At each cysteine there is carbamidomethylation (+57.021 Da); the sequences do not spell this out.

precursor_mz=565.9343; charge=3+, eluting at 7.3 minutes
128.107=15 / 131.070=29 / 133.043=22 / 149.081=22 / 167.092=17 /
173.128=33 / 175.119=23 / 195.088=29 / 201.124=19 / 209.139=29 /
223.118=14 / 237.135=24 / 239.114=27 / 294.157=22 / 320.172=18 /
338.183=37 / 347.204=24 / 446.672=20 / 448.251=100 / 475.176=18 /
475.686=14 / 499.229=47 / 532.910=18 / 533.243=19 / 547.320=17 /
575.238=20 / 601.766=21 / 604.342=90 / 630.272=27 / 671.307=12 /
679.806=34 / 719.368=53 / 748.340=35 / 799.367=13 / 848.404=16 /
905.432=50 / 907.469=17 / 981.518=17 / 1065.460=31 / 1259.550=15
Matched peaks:
175.119,y1
347.204,y3
448.251,y4
547.320,y5
604.342,y6
719.368,y7
848.404,y8
905.432,y9
1065.460,y10
601.766,y11^2
1259.550,y12
630.272,y12^2
679.806,y13^2
748.340,y14^2
499.229,y14^3
532.910,y15^3
201.124,b2
338.183,b3
575.238,b11^2
320.172,b3-H2O
173.128,a2
167.092,internal-GH-CO
195.088,internal-GH
209.139,internal-HV-CO
237.135,internal-HV
239.114,internal-TH
294.157,internal-HVG
133.043,C(cam) immonium
533.243,y15^3 isotope
Possible identities:
  VTHVGHCGEDGVTATR (confidence 0.99)
PTMs: only the fixed ones
Elemental formula: C68H110N24O25S
Matched intensity: 83%
Cleavages seen: 14 of 15
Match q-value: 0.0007
Protein match: Zinc finger protein with KRAB and SCAN domains 3 (Zkscan3, Q91VW9)
Position in protein: 189-204
Species: Mus musculus
Measured neutral mass: 1694.781 Da

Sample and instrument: The biological source of the sample is Mus musculus. Recorded for this sample: material: testis lysate; treatment: immunoprecipitation with anti-SMG6. The protease used was trypsin. Measured on LTQ Orbitrap Elite (HCD).